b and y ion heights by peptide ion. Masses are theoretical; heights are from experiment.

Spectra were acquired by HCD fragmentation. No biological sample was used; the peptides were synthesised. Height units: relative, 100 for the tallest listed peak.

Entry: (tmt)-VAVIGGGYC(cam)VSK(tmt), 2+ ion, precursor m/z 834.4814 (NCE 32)
499.344:100 b3+
1056.535:97 y8+
400.276:75 b2+
1169.619:68 y9+
612.428:58 b4+
329.239:55 b1+
1339.724:50 y11+
463.308:34 y2+
1268.687:27 y10+
999.513:25 y7+
376.276:24 y1+
669.450:18 b5+
722.407:18 y4+
562.376:13 y3+
942.492:12 y6+
1106.587:12 b9+
783.493:11 b7+
1205.655:11 b10+
726.471:10 b6+
946.556:10 b8+
885.470:8 y5+
1292.687:7 b11+
585.313:2 y9++

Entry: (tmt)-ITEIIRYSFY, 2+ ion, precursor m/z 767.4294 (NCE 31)
1191.604:100 y9+
343.254:40 b1+
676.892:37 b9++
478.311:34 b6++
573.345:31 b3+
799.513:31 b5+
961.514:29 y7+
603.358:21 b8++
1090.557:18 y8+
329.150:16 y2+
735.346:11 y5+
848.430:11 y6+
444.302:9 b2+
559.842:7 b7++
182.081:5 y1+
579.245:3 y4+
1205.709:3 b8+

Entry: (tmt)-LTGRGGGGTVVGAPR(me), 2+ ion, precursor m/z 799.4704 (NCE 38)
621.362:100 b12++
771.467:100 b6+
656.880:61 b13++
343.254:50 b1+
1409.806:42 b14+
189.135:41 y1+
592.851:40 b11++
1312.753:37 b13+
286.187:35 y2+
941.516:33 y11+
444.302:29 b2+
543.317:29 b10++
577.823:20 y13++
493.783:17 b9++
1241.716:17 b12+
501.323:15 b3+
1085.626:12 b10+
357.224:11 y3+
1184.695:11 b11+
414.246:9 y4+
513.314:9 y5+
705.407:7 b14++

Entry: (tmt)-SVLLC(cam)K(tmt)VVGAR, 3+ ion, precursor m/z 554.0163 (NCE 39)
580.367:100 b6++
175.119:88 y1+
629.901:72 b7++
529.355:50 b3+
707.946:50 b9++
743.465:49 b10++
679.436:39 b8++
416.271:37 b2+
622.889:35 y9++
317.202:33 b1+
672.423:32 y10++
642.439:20 b4+
509.805:18 y7++
402.246:16 y4+
303.178:15 y3+
501.314:15 y5+
802.469:9 b5+
1018.603:7 y7+
429.790:6 y6++
1131.687:6 y8+
246.156:4 y2+
858.572:3 y6+

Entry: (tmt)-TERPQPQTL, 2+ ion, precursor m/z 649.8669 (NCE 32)
533.796:100 b7++
584.320:97 b8++
458.261:82 y4+
421.240:53 b5++
233.150:37 y2+
616.362:32 b3+
460.260:29 b2+
841.473:24 b5+
331.218:18 b1+
469.766:18 b6++
683.372:16 y6+
357.211:11 b4++
839.473:11 y7+
968.516:8 y8+
132.102:5 y1+
1066.584:5 b7+
361.208:3 y3+
713.414:3 b4+